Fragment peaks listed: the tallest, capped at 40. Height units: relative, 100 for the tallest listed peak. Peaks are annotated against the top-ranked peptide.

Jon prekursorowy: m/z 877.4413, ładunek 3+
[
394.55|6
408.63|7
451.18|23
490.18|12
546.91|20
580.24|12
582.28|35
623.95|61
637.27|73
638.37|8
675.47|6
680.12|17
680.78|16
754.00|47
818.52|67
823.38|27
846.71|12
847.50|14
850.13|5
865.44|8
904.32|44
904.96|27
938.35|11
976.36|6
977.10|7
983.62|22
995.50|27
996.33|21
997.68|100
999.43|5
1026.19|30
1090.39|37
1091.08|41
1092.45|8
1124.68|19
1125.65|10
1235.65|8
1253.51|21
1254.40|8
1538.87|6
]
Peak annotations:
m/z 451.18: y1 +K[iTRAQ8plex]
m/z 580.24: y2 +E
m/z 637.27: y3 +G
m/z 823.38: y4 +W
m/z 938.35: y5 +D
m/z 995.50: y6 +G
m/z 1253.51: y8 +EE
m/z 1538.87: y11 +ATL
m/z 976.36: y14++ +HYI
m/z 408.63: b5++
m/z 490.18: b6++ +Y
m/z 1092.45: b7 +I
m/z 546.91: b7++
m/z 582.28: b8++ +A
m/z 754.00: b11++ +TLE
m/z 818.52: b12++ +E
m/z 846.71: b13++ +G
m/z 904.32: b14++ +D
m/z 997.68: b15++ +W
m/z 1026.19: b16++ +G
m/z 1090.39: b17++ +E
m/z 623.95: b9-H2O++
m/z 680.78: b10-H2O++ or b10-NH3++
m/z 638.37: y3 iso1
m/z 996.33: y6 iso1
m/z 1254.40: y8 iso1
Possible identities:
- [iTRAQ8plex]-MGADHYIATLEEGDWGEK[iTRAQ8plex], 0.99
Modifications: an iTRAQ 8-plex tag on the N-terminus and an iTRAQ 8-plex tag on K18
Chemical formula: C102[13C]14H176N28[15N]2O37S
Precursor mass error: +2.9 ppm
Backbone bonds with an ion: 13 of 17
Protein match: NADP-dependent alcohol dehydrogenase 6 (ADH6, Q04894)
Position in protein: 222-239
Residues the ladder does not order: M1-D4, T9-L10

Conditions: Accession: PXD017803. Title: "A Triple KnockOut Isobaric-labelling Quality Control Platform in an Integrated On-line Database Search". Organism(s): Saccharomyces cerevisiae. The study presents a quality control platform for isobaric-tag (TMTpro) quantification built on a Triple Knock-Out yeast digest standard, in which knockout channels reveal ratio compression from ion interference. Labelled standard digests are acquired with different acquisition methods to compare interference and instrument performance. The digesting enzyme was trypsin. Which fragmentation method? CID. Fragment masses are of low resolution, good to about 0.5 m/z.